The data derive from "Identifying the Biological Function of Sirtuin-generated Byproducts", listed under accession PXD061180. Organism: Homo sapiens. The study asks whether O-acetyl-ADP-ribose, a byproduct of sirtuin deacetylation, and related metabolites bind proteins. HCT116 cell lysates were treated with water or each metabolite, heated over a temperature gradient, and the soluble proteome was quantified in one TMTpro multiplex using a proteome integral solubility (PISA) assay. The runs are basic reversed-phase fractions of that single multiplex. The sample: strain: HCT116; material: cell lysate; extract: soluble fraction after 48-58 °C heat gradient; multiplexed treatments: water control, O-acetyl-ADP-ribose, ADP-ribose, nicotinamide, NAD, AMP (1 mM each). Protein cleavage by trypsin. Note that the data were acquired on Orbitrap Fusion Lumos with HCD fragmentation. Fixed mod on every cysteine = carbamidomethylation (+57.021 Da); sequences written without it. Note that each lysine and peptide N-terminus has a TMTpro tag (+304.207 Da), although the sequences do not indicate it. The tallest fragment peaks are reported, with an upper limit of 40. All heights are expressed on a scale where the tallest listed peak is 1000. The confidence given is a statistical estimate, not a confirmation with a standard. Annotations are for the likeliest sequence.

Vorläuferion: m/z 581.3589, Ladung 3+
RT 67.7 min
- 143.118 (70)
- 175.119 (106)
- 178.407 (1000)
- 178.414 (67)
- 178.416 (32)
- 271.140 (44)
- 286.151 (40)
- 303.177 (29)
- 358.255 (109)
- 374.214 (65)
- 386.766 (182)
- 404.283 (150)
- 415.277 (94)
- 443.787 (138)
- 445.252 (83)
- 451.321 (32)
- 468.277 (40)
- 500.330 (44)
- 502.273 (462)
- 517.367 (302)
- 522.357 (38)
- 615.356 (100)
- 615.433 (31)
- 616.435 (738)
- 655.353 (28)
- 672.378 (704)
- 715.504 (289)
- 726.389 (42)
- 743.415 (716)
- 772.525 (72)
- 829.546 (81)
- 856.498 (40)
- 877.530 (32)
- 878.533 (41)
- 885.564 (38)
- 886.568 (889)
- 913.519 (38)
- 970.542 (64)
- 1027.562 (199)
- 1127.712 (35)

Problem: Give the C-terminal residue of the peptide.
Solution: Arginine, written R.

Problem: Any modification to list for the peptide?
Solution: Modifications to report: none.

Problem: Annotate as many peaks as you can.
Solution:
m/z 175.119: y1 +R
m/z 303.177: y2 +Q
m/z 374.214: y3 +A
m/z 445.252: y4 +A
m/z 502.273: y5 +G
m/z 615.356: y6 +L
m/z 672.378: y7 +G
m/z 743.415: y8 +A
m/z 856.498: y9 +I
m/z 913.519: y10 +G
m/z 970.542: y11 +G
m/z 1027.562: y12 +G
m/z 404.283: b1 +V
m/z 517.367: b2 +L
m/z 616.435: b3 +V
m/z 715.504: b4 +V
m/z 772.525: b5 +G
m/z 829.546: b6 +G
m/z 886.568: b7 +G
m/z 1127.712: b10 +IAG
m/z 286.151: y2-NH3
m/z 655.353: y7-NH3
m/z 726.389: y8-NH3
m/z 271.140: internal AAQ

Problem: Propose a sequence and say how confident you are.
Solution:
  VLVVGGGIAGLGAAQR (very high)

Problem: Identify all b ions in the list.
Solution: b1, b2, b3, b4, b5, b6, b7 and b10.

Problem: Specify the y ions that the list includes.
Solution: y1, y2, y3, y4, y5, y6, y7, y8, y9, y10, y11 and y12.

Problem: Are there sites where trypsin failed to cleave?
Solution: None were missed.

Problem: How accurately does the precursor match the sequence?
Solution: The theoretical m/z is 581.3584, which gives an error of +0.8 ppm.